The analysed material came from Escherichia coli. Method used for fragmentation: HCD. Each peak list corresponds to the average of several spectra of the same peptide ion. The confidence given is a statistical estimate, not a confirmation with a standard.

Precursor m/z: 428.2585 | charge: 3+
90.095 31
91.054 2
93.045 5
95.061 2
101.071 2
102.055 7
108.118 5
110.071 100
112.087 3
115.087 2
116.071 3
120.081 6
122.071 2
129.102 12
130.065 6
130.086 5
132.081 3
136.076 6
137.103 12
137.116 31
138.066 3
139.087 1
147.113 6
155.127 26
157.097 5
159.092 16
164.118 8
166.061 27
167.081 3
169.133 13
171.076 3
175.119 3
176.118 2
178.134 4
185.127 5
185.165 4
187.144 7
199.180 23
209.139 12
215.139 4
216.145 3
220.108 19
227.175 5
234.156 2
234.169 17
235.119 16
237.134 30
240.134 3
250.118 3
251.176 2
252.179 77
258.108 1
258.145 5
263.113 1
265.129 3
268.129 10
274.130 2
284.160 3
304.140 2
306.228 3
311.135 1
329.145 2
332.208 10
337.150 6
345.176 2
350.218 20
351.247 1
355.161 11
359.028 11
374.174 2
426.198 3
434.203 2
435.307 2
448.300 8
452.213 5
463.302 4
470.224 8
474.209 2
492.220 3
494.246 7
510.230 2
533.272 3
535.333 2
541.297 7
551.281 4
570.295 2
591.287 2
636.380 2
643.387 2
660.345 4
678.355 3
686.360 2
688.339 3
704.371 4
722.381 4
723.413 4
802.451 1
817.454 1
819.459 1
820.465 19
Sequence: LLVHPSTSPVPK[Label:13C(6)15N(2)] [99%]
Mods: a heavy SILAC label on K12
Formula: C53[13C]6H99N13[15N]2O16
Theoretical neutral mass: 1281.7536 Da
Explained intensity: 44%
Species: Escherichia coli
Order taken from the database: V3-H4
Fragment ions:
* 155.13 = y1
* 252.18 = y2
* 351.25 = y3
* 448.30 = y4
* 535.33 = y5
* 636.38 = y6
* 723.41 = y7
* 820.47 = y8
* 227.18 = b2
* 463.30 = b4
* 137.12 = y1-H2O
* 234.17 = y2-H2O
* 802.45 = y8-H2O
* 817.45 = b8-H2O
* 199.18 = a2
* 435.31 = a4
* 284.16 = int. SPV
* 350.22 = int. LVH
* 470.22 = int. PSTSP
* 110.07 = imm. H